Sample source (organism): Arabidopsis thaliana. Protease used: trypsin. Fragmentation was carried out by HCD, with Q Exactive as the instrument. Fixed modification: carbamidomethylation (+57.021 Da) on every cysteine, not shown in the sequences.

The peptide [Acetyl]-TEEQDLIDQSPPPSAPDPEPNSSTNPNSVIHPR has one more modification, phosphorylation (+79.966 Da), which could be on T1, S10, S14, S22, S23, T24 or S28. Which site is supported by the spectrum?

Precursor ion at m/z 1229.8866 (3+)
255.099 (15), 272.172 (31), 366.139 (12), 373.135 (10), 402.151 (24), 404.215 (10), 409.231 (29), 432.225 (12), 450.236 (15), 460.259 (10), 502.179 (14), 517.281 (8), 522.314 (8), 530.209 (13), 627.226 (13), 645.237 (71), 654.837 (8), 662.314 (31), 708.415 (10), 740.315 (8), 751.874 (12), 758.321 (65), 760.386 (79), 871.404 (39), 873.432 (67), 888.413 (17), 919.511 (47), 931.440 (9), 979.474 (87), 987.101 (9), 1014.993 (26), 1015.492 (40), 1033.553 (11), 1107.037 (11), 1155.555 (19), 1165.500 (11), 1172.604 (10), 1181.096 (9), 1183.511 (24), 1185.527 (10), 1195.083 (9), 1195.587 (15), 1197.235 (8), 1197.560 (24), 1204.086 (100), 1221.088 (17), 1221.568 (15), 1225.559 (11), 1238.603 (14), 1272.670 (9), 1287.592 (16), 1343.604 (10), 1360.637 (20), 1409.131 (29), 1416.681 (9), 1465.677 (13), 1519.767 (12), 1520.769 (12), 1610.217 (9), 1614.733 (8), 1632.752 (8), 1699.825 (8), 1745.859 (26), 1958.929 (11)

For y21++ at 1107.037, y22++ at 1155.555 and y23++ at 1204.086, S10 gives a match and placement on S14 gives none. The ion evidence from b5 at 645.237, b6 at 758.321 and b7 at 871.404 matches a modified S10 and not a modification on T1. On the basis of y14++ at 760.386, y18++ at 979.474 and y23++ at 1204.086, the site that fits is S10, not S22. Result: site S10, [Acetyl]-TEEQDLIDQS[Phospho]PPPSAPDPEPNSSTNPNSVIHPR.

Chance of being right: 99%
Fragment matches: 1204.086 (y23++), 979.474 (y18++), 760.386 (y14++), 645.237 (b5), 873.432 (y16++), 758.321 (b6), 919.511 (y8), 1015.492 (y19++ M+1), 871.404 (b7), 272.172 (y2), 409.231 (y3), 1409.131 (y26++), 1014.993 (y19++), 1745.859 (y16), 1183.511 (b10-H3PO4), 402.151 (b3), 1197.560 (prec-H3PO4+++ M+1), 1155.555 (y22++), 1287.592 (y24++), 255.099 (b2-H2O), 450.236 (PPPSA internal), 1195.587 (y23-H2O++ M+1), 1238.603 (y24-H3PO4++), 502.179 (EEQD internal), 530.209 (b4), 627.226 (b5-H2O), 1465.677 (y27++), 1520.769 (y14 M+1), 1519.767 (y14), 751.874 (y14-NH3++), 1107.037 (y21++), 1033.553 (y9), 460.259 (y8++), 373.135 (EQD internal), 708.415 (y6), 1195.083 (y23-H2O++), 1416.681 (y27-H3PO4++), 740.315 (b6-H2O), 1632.752 (b15-H3PO4), 517.281 (y9++), 522.314 (y4), 1197.235 (prec-H3PO4+++), 654.837 (y12++)